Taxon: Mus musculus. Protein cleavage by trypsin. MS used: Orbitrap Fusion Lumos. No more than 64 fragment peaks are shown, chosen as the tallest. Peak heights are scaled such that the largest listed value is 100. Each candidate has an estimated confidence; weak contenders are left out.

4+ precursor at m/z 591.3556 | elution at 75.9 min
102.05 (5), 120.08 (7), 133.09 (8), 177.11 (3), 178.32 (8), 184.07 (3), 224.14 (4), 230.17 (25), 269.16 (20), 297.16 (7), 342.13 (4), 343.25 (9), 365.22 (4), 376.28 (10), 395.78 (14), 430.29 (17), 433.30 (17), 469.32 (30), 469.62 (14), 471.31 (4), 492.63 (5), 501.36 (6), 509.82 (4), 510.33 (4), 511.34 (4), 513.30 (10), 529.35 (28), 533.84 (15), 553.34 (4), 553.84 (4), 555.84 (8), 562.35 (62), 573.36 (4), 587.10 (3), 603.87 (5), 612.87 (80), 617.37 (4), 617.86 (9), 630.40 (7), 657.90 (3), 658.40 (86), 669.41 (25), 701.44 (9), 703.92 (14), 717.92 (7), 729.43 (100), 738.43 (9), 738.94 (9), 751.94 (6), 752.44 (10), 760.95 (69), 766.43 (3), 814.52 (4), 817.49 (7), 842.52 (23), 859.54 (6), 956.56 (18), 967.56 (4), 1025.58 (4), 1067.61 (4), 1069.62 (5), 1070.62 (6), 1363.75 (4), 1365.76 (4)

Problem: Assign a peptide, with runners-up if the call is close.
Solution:
1. [TMT6plex]-LSVEALNS[Dehydrated]LTGEFK[TMT6plex]GK[TMT6plex]: high

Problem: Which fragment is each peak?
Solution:
ion	m/z
b5	729.43
b4	658.40
y7++	612.87
y10++	760.95
y6++	562.35
y4++	469.32
b3	529.35
intact tag	230.17
y8++	669.41
b6	842.52
b7	956.56
y2	433.30
b2	430.29
y5++	533.84
y3++	395.78
y9++	703.92
y9+++	469.62
y10-NH3++	752.44
y1	376.28
b1	343.25
a5	701.44
a4	630.40
F immonium	120.08
internal-LNS[Dehydrated]	297.16
y11++	817.49
a3	501.36
y10-H2O++	751.94
y7-H2O++	603.87
E immonium	102.05
y6-H2O++ M+1	553.84
y6-H2O++	553.34
a6	814.52
b8	1025.58
b3-H2O	511.34
internal-NS[Dehydrated]	184.07
precursor-NH3++++	587.10